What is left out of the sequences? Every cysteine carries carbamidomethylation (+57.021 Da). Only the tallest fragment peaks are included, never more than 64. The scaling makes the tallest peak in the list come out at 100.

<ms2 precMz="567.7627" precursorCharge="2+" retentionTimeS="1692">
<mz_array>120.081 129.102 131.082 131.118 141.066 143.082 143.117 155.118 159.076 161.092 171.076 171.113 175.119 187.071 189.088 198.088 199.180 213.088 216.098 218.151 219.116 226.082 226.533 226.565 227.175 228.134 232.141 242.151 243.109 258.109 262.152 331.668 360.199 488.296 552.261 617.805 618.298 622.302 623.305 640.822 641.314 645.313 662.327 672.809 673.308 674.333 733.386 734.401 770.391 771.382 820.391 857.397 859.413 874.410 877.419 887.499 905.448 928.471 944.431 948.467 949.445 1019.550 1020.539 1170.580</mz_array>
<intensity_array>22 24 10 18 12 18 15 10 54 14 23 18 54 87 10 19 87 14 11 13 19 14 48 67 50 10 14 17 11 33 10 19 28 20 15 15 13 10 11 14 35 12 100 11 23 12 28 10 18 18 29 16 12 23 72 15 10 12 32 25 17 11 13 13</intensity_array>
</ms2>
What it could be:
#1 DAAGSAPAFGDR	0.90
Theoretical neutral mass: 1133.5102 Da
Intensity explained: 35%
Bonds covered: 5 of 11
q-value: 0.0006
Observed mass: 1133.511 Da
Order not shown by the fragments: D1-A2, S5-A6, P7-D11
Assignments: 175.119 (y1), 662.327 (y6), 331.668 (y6 2+), 820.391 (y8), 877.419 (y9), 948.467 (y10), 187.071 (b2), 258.109 (b3), 859.413 (y9-H2O), 159.076 (a2), 198.088 (AGS-H2O internal), 216.098 (AGS internal), 120.081 (imm. F)

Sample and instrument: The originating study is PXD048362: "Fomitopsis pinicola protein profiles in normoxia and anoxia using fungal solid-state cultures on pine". The biological material was derived from Fomitopsis pinicola. Peptides were generated by digestion with trypsin. The mass spectrometer used for acquisition was Orbitrap Exploris 480.